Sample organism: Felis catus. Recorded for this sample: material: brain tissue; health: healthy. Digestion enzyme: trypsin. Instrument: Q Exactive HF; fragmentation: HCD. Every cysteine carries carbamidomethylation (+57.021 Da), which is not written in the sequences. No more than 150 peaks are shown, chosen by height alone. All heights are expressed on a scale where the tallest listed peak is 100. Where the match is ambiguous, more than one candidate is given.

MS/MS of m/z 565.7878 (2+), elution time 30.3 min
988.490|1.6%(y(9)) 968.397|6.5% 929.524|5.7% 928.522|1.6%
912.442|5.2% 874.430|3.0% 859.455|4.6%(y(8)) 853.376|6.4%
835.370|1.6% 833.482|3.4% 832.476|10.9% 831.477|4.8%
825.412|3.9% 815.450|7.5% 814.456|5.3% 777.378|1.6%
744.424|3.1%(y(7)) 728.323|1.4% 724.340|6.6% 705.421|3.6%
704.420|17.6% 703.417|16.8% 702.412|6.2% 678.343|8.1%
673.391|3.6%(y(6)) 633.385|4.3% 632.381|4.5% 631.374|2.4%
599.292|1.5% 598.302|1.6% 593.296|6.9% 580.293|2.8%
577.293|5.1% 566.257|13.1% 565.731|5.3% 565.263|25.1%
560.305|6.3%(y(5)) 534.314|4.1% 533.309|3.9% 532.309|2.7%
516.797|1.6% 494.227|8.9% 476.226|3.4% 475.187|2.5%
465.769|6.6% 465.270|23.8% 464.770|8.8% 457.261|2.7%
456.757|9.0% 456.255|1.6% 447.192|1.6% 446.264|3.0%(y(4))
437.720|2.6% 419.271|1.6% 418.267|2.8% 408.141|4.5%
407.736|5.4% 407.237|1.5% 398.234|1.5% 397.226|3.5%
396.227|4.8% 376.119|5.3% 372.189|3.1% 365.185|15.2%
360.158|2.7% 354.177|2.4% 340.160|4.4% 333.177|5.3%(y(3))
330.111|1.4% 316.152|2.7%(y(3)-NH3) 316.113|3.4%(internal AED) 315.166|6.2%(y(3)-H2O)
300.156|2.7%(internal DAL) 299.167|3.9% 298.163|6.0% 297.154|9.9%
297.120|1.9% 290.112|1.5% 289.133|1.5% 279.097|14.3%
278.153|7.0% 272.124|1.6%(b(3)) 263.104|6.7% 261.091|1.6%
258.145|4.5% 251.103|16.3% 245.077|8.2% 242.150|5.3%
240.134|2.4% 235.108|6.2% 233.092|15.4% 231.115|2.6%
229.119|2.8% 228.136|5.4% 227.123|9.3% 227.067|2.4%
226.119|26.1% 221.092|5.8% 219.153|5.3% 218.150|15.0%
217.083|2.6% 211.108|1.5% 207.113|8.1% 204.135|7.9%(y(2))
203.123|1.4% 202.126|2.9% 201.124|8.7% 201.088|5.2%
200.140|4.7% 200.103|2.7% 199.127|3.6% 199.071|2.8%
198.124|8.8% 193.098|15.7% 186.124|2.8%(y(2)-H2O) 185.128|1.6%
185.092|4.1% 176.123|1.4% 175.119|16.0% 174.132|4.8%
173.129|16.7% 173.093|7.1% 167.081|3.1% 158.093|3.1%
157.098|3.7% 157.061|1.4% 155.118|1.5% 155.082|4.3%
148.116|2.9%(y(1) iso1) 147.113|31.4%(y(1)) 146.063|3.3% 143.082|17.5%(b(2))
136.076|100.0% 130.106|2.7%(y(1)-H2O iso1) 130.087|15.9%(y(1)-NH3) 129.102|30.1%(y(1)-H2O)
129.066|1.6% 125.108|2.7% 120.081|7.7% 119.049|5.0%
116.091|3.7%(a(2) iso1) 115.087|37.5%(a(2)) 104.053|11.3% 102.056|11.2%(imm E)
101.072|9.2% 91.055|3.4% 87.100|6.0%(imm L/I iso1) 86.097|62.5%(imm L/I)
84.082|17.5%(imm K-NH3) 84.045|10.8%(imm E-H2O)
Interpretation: AAEDALNIEGK - very high
PTMs: none
Chemical formula: C47H79N13O19
Share of listed intensity explained: 27%
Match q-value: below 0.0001
Organism: Felis catus
Looks chimeric with: YDEMVESMK, 2+, precursor 566.24. Ions: y(2) (278.15) | b(2) (279.10) | y(3) (365.19) | b(3) (408.14) | y(4) (494.23) | y(5) (593.30) | y(6) (724.34) | y(7) (853.38)